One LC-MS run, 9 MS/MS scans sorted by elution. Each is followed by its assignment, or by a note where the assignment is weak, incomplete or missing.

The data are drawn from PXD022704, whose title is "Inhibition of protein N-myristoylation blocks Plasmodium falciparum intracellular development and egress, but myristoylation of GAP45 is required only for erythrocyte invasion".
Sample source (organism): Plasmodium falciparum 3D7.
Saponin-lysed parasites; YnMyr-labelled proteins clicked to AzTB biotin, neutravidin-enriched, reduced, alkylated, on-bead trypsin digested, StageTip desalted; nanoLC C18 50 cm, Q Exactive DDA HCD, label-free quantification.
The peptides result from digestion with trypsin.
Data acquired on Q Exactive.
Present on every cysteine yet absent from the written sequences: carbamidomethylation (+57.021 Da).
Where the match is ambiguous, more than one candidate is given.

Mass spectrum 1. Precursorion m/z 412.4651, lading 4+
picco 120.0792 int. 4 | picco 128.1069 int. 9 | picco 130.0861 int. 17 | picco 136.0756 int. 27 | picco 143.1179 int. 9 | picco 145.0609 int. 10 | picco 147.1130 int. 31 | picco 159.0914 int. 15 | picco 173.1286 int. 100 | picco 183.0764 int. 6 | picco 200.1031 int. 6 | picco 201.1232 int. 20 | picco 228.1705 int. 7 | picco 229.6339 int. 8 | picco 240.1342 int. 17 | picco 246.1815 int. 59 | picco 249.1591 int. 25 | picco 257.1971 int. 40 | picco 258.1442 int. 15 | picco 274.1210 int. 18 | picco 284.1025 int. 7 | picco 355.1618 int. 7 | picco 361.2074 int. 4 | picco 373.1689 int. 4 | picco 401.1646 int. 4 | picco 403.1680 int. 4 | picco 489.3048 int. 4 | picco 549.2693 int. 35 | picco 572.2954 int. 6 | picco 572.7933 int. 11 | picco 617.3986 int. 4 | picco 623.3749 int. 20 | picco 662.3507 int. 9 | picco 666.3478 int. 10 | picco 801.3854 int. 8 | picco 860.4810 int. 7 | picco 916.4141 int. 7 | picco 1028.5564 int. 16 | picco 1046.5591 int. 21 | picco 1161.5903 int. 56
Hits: {"TVN(deam)GIDWNEKKDVK": "high, 90%"}
Peak identities: 130.0861 y1-NH3, 147.1130 y1, 159.0914 imm W, 173.1286 a2, 201.1232 b2, 228.1705 y2-H2O, 240.1342 int(EK-H2O), 246.1815 y2, 257.1971 int(KK), 258.1442 int(EK), 355.1618 b4-H2O, 361.2074 y3, 373.1689 b4, 401.1646 int(N(deam)GID), 489.3048 y4, 572.2954 y9-H2O++, 572.7933 y9-NH3++, 617.3986 y5, 666.3478 y11++, 860.4810 y7, 1028.5564 y8-H2O, 1046.5591 y8, 1161.5903 y9

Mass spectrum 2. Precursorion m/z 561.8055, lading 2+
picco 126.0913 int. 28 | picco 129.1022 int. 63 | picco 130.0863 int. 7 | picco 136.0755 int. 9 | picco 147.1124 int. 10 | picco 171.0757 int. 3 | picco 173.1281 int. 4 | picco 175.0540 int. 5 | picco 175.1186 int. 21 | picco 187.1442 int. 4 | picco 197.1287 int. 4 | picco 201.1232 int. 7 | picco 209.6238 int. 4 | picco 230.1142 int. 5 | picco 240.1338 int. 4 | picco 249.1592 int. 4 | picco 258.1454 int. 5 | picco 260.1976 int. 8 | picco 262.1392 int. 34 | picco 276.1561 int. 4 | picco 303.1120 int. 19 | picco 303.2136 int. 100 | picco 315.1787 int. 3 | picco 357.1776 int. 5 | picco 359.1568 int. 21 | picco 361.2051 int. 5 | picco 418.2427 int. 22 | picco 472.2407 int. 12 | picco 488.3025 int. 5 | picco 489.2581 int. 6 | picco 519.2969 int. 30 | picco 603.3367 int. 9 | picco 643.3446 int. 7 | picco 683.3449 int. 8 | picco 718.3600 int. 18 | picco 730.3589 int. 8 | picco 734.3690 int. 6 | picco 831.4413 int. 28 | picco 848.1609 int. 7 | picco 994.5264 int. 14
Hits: {"KYLN(deam)DVIEK": "very high, 99%"}
Peak identities: 129.1022 y1-H2O, 130.0863 y1-NH3, 136.0755 imm Y, 147.1124 y1, 258.1454 y2-H2O, 276.1561 y2, 488.3025 y4, 603.3367 y5, 718.3600 y6, 734.3690 b6, 831.4413 y7, 994.5264 y8

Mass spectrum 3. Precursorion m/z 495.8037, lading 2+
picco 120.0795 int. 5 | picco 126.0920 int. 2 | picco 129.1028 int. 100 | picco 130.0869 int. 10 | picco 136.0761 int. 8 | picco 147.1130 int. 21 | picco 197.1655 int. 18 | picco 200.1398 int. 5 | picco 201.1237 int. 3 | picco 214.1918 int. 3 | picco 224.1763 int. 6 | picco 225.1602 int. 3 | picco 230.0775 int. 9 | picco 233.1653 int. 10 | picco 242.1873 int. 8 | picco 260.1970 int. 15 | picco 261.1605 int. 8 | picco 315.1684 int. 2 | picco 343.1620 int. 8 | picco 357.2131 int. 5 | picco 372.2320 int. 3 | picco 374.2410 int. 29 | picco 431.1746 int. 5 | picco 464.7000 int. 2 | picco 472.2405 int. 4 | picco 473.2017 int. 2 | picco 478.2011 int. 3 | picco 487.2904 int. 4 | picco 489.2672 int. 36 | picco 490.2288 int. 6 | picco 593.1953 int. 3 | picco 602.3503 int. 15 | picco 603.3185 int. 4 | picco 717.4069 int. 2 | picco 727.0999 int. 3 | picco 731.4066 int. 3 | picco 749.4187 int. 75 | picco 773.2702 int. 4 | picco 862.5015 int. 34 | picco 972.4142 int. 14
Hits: {"KIFIN(deam)NIK": "very high, 98%"}
Peak identities: 120.0795 imm F, 129.1028 y1-H2O, 130.0869 y1-NH3, 147.1130 y1, 214.1918 a2, 224.1763 b2-H2O, 225.1602 b2-NH3, 230.0775 int(N(deam)N), 233.1653 int(IF-CO), 242.1873 b2, 260.1970 y2, 261.1605 int(IF), 343.1620 int(IN(deam)N), 357.2131 y3-NH3, 372.2320 b3-NH3, 374.2410 y3, 472.2405 y4-NH3, 487.2904 p-NH3++, 489.2672 y4, 490.2288 int(FIN(deam)N), 602.3503 y5, 731.4066 b6, 749.4187 y6, 862.5015 y7

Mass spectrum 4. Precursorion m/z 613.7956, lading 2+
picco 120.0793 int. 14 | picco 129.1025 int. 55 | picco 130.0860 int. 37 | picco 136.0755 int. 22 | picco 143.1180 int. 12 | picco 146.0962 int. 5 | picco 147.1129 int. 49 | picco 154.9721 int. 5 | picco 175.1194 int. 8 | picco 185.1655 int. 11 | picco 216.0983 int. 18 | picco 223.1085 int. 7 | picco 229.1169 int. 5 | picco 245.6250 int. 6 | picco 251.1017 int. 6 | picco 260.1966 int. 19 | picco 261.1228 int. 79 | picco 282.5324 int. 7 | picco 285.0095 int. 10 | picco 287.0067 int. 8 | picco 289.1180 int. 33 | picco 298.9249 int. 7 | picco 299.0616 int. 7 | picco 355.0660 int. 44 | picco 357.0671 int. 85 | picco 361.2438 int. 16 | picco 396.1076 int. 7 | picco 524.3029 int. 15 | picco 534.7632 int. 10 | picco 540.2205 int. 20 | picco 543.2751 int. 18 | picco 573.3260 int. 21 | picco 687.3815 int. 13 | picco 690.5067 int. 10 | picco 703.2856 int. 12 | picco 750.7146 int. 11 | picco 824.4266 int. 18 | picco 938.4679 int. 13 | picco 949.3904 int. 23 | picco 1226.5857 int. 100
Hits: {"(+26)-DFNHYYTLK": "high, 85%"}
Peak identities: 120.0793 imm F, 129.1025 y1-H2O, 130.0860 y1-NH3, 136.0755 imm Y, 147.1129 y1, 260.1966 y2, 261.1228 a2, 289.1180 b2, 361.2438 y3, 524.3029 y4, 534.7632 y8-NH3++, 540.2205 b4, 543.2751 y8++, 703.2856 b5, 824.4266 y6, 938.4679 y7, 949.3904 b7-H2O, 1226.5857 p

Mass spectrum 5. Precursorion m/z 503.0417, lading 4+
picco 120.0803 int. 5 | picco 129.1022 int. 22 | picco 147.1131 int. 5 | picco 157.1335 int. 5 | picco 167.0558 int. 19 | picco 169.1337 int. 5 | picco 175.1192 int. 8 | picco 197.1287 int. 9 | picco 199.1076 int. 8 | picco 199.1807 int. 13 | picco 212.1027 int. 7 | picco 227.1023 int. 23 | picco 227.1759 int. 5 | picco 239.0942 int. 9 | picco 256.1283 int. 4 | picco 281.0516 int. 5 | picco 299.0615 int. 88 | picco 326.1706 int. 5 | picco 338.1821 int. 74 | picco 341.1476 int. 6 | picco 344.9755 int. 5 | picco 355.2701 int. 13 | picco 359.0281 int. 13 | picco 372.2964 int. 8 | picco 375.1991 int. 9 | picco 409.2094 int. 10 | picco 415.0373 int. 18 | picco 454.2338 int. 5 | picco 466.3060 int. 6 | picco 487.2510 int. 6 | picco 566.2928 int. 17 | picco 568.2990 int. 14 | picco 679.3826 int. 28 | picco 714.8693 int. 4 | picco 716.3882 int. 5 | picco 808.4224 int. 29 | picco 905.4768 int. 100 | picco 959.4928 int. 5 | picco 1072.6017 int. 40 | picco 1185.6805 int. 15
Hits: {"KLIQPNEILDKDLINNK selected as M+1": "high, 90%"}
Peak identities: 129.1022 y1-H2O, 147.1131 y1, 169.1337 b3-H2O++, 355.2701 b3, 375.1991 y3, 466.3060 b4-NH3, 716.3882 y6, 1072.6017 y9, 1185.6805 y10

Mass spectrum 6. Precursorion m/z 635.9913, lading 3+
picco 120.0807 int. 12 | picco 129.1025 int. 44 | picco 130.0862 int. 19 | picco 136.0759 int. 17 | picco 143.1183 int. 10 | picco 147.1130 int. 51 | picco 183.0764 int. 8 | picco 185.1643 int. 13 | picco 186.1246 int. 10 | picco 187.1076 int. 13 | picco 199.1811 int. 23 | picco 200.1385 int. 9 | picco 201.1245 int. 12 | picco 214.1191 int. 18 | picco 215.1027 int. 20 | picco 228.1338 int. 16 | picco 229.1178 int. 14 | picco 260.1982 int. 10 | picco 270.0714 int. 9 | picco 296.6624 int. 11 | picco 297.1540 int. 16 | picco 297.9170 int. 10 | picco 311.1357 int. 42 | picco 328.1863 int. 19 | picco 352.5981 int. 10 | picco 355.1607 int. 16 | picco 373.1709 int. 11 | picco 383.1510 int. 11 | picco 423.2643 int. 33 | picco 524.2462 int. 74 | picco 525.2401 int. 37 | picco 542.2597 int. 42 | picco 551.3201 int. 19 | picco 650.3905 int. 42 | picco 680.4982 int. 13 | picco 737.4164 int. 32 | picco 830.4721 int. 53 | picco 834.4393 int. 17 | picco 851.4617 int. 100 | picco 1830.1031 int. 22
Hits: {"EAQNVIDN(deam)GLNSVQYLK": "high, 90%"}
Peak identities: 129.1025 y1-H2O, 130.0862 y1-NH3, 136.0759 imm Y, 147.1130 y1, 183.0764 b2-H2O, 186.1246 int(NV-CO), 187.1076 int(SV), 200.1385 int(LN-CO), 201.1245 int(ID-CO), 214.1191 int(NV), 228.1338 int(LN), 229.1178 int(ID), 260.1982 y2, 311.1357 b3-H2O, 328.1863 int(VID), 423.2643 y3, 524.2462 b5-H2O, 542.2597 b5, 551.3201 y4, 650.3905 y5, 737.4164 y6, 834.4393 y7-NH3, 851.4617 y7

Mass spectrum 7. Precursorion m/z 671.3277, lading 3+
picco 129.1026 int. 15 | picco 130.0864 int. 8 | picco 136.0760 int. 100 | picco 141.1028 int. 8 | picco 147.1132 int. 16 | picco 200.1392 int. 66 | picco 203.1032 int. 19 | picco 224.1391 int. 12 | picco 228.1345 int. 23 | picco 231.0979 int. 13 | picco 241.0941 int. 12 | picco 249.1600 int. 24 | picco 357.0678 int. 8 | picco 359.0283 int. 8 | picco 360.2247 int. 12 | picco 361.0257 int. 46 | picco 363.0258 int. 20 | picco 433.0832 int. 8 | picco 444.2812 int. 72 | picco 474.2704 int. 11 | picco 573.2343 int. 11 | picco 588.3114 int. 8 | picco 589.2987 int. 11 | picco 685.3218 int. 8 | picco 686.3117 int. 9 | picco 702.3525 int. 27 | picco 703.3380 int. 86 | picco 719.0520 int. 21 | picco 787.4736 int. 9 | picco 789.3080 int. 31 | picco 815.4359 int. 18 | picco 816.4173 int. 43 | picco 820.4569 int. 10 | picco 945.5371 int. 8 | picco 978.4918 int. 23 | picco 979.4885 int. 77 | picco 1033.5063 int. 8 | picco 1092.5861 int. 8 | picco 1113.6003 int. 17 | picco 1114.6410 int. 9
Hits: {"TEGTAMESLLYLN(deam)NNNVK": "low, 55%", "TEGTAMESLLYLNN(deam)NNVK": "very low, 35%", "TEGTAMESLLYLNNN(deam)NVK": "very low, 5%"}
The doubt is over which residue is modified.
Peak identities (best match): 129.1026 y1-H2O, 130.0864 y1-NH3, 136.0760 imm Y, 147.1132 y1, 203.1032 a2, 231.0979 b2, 360.2247 y3, 474.2704 y4, 573.2343 b6-H2O, 588.3114 y5, 686.3117 y6-NH3, 703.3380 y6, 789.3080 b8-H2O, 816.4173 y7, 979.4885 y8

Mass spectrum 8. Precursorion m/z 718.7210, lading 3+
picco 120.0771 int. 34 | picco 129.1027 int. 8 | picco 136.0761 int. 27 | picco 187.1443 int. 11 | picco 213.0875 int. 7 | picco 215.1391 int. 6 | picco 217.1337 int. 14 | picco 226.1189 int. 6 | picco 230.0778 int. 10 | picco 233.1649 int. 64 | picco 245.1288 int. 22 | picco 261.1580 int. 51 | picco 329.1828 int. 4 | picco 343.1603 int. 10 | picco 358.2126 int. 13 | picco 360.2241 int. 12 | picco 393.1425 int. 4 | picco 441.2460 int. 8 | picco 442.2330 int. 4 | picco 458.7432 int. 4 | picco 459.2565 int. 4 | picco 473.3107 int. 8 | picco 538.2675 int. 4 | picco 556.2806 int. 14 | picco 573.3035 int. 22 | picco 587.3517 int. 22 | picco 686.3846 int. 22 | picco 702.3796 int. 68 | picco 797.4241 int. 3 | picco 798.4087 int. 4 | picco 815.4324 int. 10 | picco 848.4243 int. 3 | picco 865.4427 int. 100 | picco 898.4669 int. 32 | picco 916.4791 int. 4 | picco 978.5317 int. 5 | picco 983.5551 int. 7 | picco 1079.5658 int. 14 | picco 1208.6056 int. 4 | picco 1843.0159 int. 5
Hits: {"FLPFLTNIETLYN(deam)NLVNK": "high, 95%", "FLPFLTNIETLYNN(deam)LVNK": "very low, 5%"}
The doubt is over which residue is modified.
Peak identities (best match): 129.1027 y1-H2O, 136.0761 imm Y, 187.1443 int(LT-CO), 215.1391 int(LT), 217.1337 int(PF-CO), 230.0778 int(N(deam)N), 233.1649 a2, 245.1288 int(PF), 261.1580 b2, 329.1828 int(LTN), 343.1603 int(N(deam)NL), 358.2126 b3, 360.2241 y3, 393.1425 int(YN(deam)N), 441.2460 int(NLVN), 442.2330 int(N(deam)NLV), 473.3107 y4, 573.3035 int(PFLTN), 587.3517 y5, 686.3846 int(PFLTNI), 702.3796 y6, 815.4324 b7-H2O, 848.4243 y7-NH3, 865.4427 y7, 978.5317 y8, 1079.5658 y9, 1208.6056 y10

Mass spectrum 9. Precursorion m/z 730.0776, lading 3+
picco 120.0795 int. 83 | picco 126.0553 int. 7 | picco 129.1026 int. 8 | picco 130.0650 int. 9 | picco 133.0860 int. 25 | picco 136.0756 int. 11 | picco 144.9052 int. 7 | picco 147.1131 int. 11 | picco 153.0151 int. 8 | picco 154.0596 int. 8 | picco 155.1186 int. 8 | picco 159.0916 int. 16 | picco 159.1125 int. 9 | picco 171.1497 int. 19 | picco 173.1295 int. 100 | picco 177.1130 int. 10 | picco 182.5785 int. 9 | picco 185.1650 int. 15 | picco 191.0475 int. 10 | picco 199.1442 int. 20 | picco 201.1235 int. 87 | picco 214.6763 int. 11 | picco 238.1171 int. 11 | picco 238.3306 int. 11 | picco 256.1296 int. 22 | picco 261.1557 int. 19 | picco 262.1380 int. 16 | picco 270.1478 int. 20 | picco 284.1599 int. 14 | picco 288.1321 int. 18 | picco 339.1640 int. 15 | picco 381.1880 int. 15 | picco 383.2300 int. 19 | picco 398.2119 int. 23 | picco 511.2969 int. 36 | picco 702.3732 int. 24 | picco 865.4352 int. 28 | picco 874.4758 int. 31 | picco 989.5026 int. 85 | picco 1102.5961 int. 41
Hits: {"LSSSVVVITSLLN(deam)SLYLHNK": "high, 90%"}
Peak identities: 129.1026 y1-H2O, 136.0756 imm Y, 147.1131 y1, 171.1497 int(VV-CO), 173.1295 a2, 199.1442 int(VV), 201.1235 b2, 261.1557 y2, 270.1478 b3-H2O, 381.1880 y3-NH3, 398.2119 y3, 511.2969 y4, 702.3732 y12++, 874.4758 y7, 989.5026 y8, 1102.5961 y9